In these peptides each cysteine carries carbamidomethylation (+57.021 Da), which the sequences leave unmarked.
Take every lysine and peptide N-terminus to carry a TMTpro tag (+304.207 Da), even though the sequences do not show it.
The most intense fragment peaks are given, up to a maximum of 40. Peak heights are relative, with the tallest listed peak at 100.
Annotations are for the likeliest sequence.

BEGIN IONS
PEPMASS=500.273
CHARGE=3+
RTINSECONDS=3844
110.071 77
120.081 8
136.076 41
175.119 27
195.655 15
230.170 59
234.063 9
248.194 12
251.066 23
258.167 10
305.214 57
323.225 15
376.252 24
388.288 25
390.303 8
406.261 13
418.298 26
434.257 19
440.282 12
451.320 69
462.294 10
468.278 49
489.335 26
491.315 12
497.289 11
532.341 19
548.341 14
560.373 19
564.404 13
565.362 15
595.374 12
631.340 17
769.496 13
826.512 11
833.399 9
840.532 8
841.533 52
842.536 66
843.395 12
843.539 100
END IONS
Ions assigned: 451.320 y1 +K, 565.362 y2 +N, 468.278 b1 +Y, 631.340 b2 +Y, 833.399 b4 +SD, 548.341 y2-NH3, 440.282 a1, 136.076 Imm-Y, 305.214 whole tag
Plausible peptides:
* YYSDTNK (firm, 98%)
Mods: only the fixed ones
Formula: C55[13C]14H105N11[15N]4O21
Calculated mass: 1497.7961 Da
Share of listed intensity explained: 27%
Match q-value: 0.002
Source protein: Electron transfer flavoprotein regulatory factor 1 (ETFRF1, Q6IPR1)
Protein positions: 82-88
Neutral mass: 1497.797 Da

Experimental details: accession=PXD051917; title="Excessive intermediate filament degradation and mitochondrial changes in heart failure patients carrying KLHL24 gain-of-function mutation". The biological material was derived from Homo sapiens. Digestion protease: trypsin. Fragmentation: HCD; instrument: Orbitrap Exploris 480.